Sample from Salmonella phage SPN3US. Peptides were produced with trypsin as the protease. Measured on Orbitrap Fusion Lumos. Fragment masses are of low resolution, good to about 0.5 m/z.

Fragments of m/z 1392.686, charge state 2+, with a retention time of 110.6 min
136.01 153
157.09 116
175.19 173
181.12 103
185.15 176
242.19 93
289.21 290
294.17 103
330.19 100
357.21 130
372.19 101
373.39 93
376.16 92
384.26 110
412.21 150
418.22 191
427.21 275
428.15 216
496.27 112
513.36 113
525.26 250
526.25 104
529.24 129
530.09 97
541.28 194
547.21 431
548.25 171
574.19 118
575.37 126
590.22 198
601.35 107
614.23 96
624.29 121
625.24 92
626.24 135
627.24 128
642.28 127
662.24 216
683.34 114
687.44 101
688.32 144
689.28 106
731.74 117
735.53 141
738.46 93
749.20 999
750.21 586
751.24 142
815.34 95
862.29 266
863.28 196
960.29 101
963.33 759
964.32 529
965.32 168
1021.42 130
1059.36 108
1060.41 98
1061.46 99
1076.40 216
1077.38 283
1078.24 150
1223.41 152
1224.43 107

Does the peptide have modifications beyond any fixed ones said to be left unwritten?
No modifications to list.

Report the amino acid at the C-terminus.
Arginine (R)

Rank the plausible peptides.
VIYPTLDFLQDQQFITISDEEGGR
Certainty: firm, 99%

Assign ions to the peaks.
136.01 = imm Y; 157.09 = y1-H2O; 175.19 = y1; 185.15 = a2; 289.21 = y3; 376.16 = b3; 418.22 = y4; 529.24 = y5-H2O; 547.21 = y5; 548.25 = y5 iso1; 574.19 = b5; 662.24 = y6; 687.44 = b6; 749.20 = y7; 750.21 = y7 iso1; 862.29 = y8; 963.33 = y9; 964.32 = y9 iso1; 1059.36 = y10-NH3; 1076.40 = y10; 1223.41 = y11; 1224.43 = y11 iso1

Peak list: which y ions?
y1, y3, y4, y5, y6, y7, y8, y9, y10 and y11.

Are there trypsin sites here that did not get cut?
None.

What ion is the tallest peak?
mz=749.20; ion=y7; description=the last 7 residues (SDEEGGR), charge 1+